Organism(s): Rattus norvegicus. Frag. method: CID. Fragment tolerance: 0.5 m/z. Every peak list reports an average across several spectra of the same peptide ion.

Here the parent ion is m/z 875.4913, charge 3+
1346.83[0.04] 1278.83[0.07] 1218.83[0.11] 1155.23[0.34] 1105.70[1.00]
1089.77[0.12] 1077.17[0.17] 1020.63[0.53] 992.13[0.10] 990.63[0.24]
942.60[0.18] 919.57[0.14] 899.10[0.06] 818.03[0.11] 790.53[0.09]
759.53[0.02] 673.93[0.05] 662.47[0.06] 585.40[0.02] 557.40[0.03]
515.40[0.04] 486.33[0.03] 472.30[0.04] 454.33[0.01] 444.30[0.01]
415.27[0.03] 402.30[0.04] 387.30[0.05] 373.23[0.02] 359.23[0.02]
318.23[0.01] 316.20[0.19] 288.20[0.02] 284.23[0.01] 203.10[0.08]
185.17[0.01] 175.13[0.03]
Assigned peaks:
ion	m/z
y3 +NIR	402.30
y4 +L	515.40
y5 +F	662.47
y6 +Q	790.53
y7 +E	919.57
y8 +A	990.63
y9 +V	1089.77
y10 +E	1218.83
y11 +K	1346.83
y11(2+)	673.93
y15(2+)	899.10
y16(2+) +S	942.60
y17(2+) +V	992.13
y18(2+) +G	1020.63
y19(2+) +L	1077.17
y20(2+) +G	1105.70
y21(2+) +V	1155.23
b2 +MA	203.10
b3 +L	316.20
b4 +V	415.27
b5 +G	472.30
b6 +L	585.40
b13	1278.83
b16(2+) +KEV	818.03
b2-H2O	185.17
b5-H2O	454.33
b15-H2O(2+)	759.53
a4	387.30
a6	557.40
Suggested sequence: MALVGLGVSHSILKEVAEQFLNIR, 0.99
Elemental formula: C118H198N32O33S; Matched intensity: 96%; Bonds covered: 17 of 23; Protein match: Cytochrome b-c1 complex subunit 2, mitochondrial (Uqcrc2, P32551); Protein's organism: Rattus norvegicus; Stretches of unproven order: M1-A2, H10-L13, N22-R24